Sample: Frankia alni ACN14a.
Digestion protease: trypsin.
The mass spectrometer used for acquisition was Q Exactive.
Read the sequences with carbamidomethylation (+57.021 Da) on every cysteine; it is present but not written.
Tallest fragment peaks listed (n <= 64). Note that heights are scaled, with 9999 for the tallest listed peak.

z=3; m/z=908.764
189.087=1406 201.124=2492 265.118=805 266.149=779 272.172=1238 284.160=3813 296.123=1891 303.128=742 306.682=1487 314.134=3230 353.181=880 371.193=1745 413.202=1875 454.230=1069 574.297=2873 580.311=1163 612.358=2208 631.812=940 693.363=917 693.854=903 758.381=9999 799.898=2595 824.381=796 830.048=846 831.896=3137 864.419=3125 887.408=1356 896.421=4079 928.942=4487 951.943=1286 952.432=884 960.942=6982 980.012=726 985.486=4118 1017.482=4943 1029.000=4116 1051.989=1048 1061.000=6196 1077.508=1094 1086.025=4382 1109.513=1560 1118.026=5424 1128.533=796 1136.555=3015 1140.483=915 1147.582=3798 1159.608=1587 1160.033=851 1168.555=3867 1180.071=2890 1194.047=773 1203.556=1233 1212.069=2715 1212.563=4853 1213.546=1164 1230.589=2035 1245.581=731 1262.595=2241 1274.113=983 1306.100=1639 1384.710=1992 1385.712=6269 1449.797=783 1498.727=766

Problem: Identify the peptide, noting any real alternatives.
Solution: LSTSTNSLEEM[Oxidation]PGVDTTFGEPSRPR 0.99

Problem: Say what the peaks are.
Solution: 189.087 [internal ST], 201.124 [b2], 272.172 [y2], 284.160 [b3-H2O], 296.123 [internal EPS-H2O], 303.128 [internal STN], 306.682 [y5(2+)], 314.134 [internal EPS], 371.193 [b4-H2O], 574.297 [y10(2+)], 612.358 [y5], 631.812 [y11(2+)], 758.381 [y14(2+)], 799.898 [y15-CH4SO(2+)], 831.896 [y15(2+)], 864.419 [y16-CH4SO(2+)], 887.408 [y16-H2O(2+)], 896.421 [y16(2+)], 928.942 [y17-CH4SO(2+)], 951.943 [y17-H2O(2+)], 952.432 [y17-NH3(2+)], 960.942 [y17(2+)], 985.486 [y18-CH4SO(2+)], 1017.482 [y18(2+)], 1029.000 [y19-CH4SO(2+)], 1051.989 [y19-H2O(2+)], 1061.000 [y19(2+)], 1086.025 [y20-CH4SO(2+)], 1109.513 [y20-NH3(2+)], 1118.026 [y20(2+)], 1147.582 [y10], 1160.033 [y21-NH3(2+)], 1168.555 [y21(2+)], 1203.556 [y22-NH3(2+)], 1212.069 [y22(2+)], 1212.563 [y22(2+) 13C], 1245.581 [y11-NH3], 1306.100 [y24(2+)], 1498.727 [y14-NH3]

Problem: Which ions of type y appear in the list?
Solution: y2, y5, y10, y11, y14, y15, y16, y17, y18, y19, y20, y21, y22 and y24.

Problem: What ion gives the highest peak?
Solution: m/z 758.381, ion y14(2+), the last 14 residues (PGVDTTFGEPSRPR), charge 2+.

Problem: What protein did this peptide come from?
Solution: Uncharacterized protein (FRAAL6767, Q0RAZ8), residues 229 to 253.